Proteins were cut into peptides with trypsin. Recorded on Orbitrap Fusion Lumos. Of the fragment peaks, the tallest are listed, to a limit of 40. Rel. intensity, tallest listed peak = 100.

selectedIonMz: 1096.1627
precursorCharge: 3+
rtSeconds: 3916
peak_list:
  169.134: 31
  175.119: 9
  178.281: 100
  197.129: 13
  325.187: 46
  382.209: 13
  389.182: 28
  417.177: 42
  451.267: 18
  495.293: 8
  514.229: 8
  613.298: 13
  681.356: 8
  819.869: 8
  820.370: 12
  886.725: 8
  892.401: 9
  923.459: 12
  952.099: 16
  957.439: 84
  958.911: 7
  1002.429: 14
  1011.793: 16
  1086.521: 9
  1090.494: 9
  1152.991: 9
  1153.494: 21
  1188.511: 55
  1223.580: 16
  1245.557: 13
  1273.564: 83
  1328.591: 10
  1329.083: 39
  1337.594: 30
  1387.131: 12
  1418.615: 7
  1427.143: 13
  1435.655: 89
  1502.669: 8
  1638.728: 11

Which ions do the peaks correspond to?
175.119 is y1+ +R, 451.267 is y3+ +LY, 923.459 is y8+, 1086.521 is y9+ +Y, 1223.580 is y10+ +H, 1638.728 is y13+ +HYD, 819.869 is y13++, 958.911 is y15++ +YD, 1002.429 is y16++ +S, 1152.991 is y19++ +DSV, 1188.511 is y20++ +A, 1273.564 is y22++ +GI, 1337.594 is y23++ +Q, 1387.131 is y24++ +V, 1435.655 is y25++ +P, 1011.793 is y26+++ +Y, 417.177 is b4+, 514.229 is b5+ +P, 613.298 is b6+ +V, 1418.615 is b26++, 1328.591 is y23-H2O++, 1329.083 is y23-NH3++, 1427.143 is y25-NH3++, 389.182 is a4+, 1090.494 is precursor-NH3+++, 169.134 is int PV-CO, 197.129 is int PV, 325.187 is int PVQ, 382.209 is int PVQG, 495.293 is int PVQGI, 820.370 is y13++ isotope, 1153.494 is y19++ isotope

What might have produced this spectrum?
(pyro)-QAAYPVQGIADSVSYDHYDHYTQAGDLYR
Chance of being right: 99%
Alternative assignments: n/a